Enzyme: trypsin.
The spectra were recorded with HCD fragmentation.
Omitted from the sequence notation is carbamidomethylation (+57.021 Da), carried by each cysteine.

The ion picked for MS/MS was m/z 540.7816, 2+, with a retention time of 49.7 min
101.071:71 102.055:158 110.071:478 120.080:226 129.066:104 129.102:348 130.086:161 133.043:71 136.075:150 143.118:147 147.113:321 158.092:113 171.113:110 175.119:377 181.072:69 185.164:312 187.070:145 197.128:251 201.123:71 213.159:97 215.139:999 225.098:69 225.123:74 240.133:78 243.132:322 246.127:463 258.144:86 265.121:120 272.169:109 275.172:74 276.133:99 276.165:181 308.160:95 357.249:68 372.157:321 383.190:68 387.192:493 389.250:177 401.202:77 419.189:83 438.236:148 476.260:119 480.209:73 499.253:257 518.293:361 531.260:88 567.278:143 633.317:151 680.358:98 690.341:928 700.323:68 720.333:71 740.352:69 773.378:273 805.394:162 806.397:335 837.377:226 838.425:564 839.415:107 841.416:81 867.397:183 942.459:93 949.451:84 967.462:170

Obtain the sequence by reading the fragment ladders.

Neutral mass 1079.549 Da (precursor m/z 540.7816, 2+).

Series: y; read from: C-terminus; start: water plus a proton (19.018):
y1 147.113: +128.095 = K
y2 275.172: +128.059 = Q
y3 438.236: +163.064 = Y
y4 567.278: +129.042 = E
y5 680.358: +113.080 = L/I
y7 838.425: +158.067 = a gap that could be A + S, or G + T
y8 967.462: +129.037 = E
Remaining mass between the last y ion and MH+: 113.09 = L/I

In the b series, reading runs from the N-terminus and begins at a proton (1.007):
b2 243.132: +242.125 = a gap that could be E + L/I, or K + N
b4 401.202: +158.070 = a gap that could be A + S, or G + T
b ion 806.397: +405.195 = a stretch that the mass alone does not identify
The gap from the last b ion to the whole peptide (MH+, less water) is 256.15, which corresponds to a gap that could be K + Q

These singly charged ions give only part of the sequence: LE[158.070]LEYQK. Each L may be isoleucine.

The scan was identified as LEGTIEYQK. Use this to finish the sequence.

The gap of 158.070 is GT, calculated 158.069.
Whole peptide: calculated 1079.550 Da, measured 1079.549.

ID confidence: high, 99%
Labelled peaks:
101.071: Imm-Q
102.055: Imm-E
129.102: y1-H2O
130.086: y1-NH3
136.075: Imm-Y
147.113: y1
215.139: a2
225.123: b2-H2O
243.132: b2
258.144: y2-NH3
275.172: y2
383.190: b4-H2O
401.202: b4
438.236: y3
567.278: y4
680.358: y5
806.397: b7
838.425: y7
949.451: y8-H2O
967.462: y8